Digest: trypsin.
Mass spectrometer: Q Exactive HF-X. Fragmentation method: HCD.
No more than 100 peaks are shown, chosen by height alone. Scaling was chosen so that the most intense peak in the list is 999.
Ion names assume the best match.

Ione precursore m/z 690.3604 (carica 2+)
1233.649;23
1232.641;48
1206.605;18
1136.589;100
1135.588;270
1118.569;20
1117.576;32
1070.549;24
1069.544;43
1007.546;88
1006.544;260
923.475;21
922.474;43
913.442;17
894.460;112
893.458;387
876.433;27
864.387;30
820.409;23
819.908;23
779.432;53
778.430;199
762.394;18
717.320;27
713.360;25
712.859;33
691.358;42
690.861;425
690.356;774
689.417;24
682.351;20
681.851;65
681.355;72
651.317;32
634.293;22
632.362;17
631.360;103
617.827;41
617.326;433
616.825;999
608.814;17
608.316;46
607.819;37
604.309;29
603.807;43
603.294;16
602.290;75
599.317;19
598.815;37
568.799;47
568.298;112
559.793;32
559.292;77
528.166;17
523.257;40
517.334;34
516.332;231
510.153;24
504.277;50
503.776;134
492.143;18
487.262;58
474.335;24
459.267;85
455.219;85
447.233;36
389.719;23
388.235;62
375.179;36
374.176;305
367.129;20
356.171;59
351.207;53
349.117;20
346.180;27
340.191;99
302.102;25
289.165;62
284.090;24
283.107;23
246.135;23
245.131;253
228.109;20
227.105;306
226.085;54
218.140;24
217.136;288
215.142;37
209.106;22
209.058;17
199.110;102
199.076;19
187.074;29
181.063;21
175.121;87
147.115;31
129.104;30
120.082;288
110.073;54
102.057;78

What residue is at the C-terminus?
Arginine [R].

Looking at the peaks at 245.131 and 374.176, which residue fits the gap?
With a residue mass of 129.043, glutamate (E) matches the gap of 129.045.

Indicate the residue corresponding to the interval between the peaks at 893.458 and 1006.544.
Observed 113.086, residue mass 113.084, matched to leucine or isoleucine (L/I).

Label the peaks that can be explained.
  175.12 y1 +R
  289.17 y2 +N
  388.24 y3 +V
  516.33 y4 +K
  631.36 y5 +D
  778.43 y6 +F
  389.72 y6++
  893.46 y7 +D
  447.23 y7++
  1006.54 y8 +I
  503.78 y8++
  1135.59 y9 +E
  568.30 y9++
  1232.64 y10 +P
  616.83 y10++
  245.13 b2 +FP
  374.18 b3 +E
  487.26 b4 +I
  602.29 b5 +D
  864.39 b7 +FD
  876.43 y7-NH3
  1117.58 y9-H2O
  559.29 y9-H2O++
  607.82 y10-H2O++
  608.32 y10-NH3++
  217.14 a2
  346.18 a3
  459.27 a4
  681.36 precursor-H2O++
  690.36 precursor++
  199.11 int(PE-CO)
  227.11 int(PE)
  340.19 int(PEI)
  455.22 int(PEID)
  717.32 int(PEIDFD)
  102.06 imm(E)
  120.08 imm(F)
  218.14 a2 iso1
  228.11 int(PE) iso1
  246.14 b2 iso1
  375.18 b3 iso1
  504.28 y8++ iso1
  517.33 y4 iso1
  559.79 y9-H2O++ iso1
  568.80 y9++ iso1
  603.29 b5 iso1
  608.81 y10-NH3++ iso1
  617.33 y10++ iso1
  617.83 y10++ iso2
  632.36 y5 iso1
  681.85 precursor-H2O++ iso1
  682.35 precursor-H2O++ iso2
  690.86 precursor++ iso1
  691.36 precursor++ iso2
  779.43 y6 iso1
  894.46 y7 iso1
  1007.55 y8 iso1
  1136.59 y9 iso1
  1233.65 y10 iso1

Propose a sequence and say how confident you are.
  FPEIDFDKVNR (secure)

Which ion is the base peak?
m/z 616.825 corresponds to y10++, i.e. the last 10 residues (PEIDFDKVNR), charge 2+.

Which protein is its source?
Large ribosomal subunit protein uL5 (rplE, A0AB35G0G1, Leuconostoc gelidum), residues 139 to 149.